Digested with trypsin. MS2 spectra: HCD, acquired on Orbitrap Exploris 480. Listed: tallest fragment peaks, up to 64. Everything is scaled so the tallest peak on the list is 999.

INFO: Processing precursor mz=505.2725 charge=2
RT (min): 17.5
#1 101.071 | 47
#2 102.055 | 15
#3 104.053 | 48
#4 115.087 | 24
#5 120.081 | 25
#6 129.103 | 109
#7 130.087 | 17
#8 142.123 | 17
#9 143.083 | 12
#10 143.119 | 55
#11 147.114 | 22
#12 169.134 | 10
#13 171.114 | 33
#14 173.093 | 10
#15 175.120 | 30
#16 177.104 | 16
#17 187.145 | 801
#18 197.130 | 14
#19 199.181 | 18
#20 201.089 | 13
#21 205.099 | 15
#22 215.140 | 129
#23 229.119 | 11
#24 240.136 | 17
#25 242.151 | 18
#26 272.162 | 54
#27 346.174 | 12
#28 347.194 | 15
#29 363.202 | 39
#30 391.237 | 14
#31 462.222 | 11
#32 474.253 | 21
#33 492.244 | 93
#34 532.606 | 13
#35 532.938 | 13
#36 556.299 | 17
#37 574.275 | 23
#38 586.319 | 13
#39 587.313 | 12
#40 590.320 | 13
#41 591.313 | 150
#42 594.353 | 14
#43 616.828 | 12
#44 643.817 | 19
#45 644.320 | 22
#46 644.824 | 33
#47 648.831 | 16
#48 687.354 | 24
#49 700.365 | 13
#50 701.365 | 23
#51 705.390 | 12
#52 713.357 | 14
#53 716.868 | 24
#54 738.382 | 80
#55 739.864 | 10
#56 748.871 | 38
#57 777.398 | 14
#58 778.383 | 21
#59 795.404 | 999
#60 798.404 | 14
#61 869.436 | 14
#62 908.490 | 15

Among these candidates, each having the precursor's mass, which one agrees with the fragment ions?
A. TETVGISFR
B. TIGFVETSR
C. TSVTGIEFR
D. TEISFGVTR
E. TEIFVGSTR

Option: B; peptide: TIGFVETSR. Totals of matched b and y ions: 2 for A, 9 for B, 2 for C, 2 for D and 4 for E.

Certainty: very high, 99%
Peak annotations: 102.055 = immonium E, 120.081 = immonium F, 143.119 = internal-IG-CO, 171.114 = internal-IG, 175.120 = y1, 177.104 = internal-GF-CO, 187.145 = a2, 197.130 = b2-H2O, 205.099 = internal-GF, 215.140 = b2, 229.119 = internal-VE, 272.162 = b3, 346.174 = y3-NH3, 363.202 = y3, 492.244 = y4, 591.313 = y5, 738.382 = y6, 777.398 = y7-H2O, 778.383 = y7-NH3, 795.404 = y7, 908.490 = y8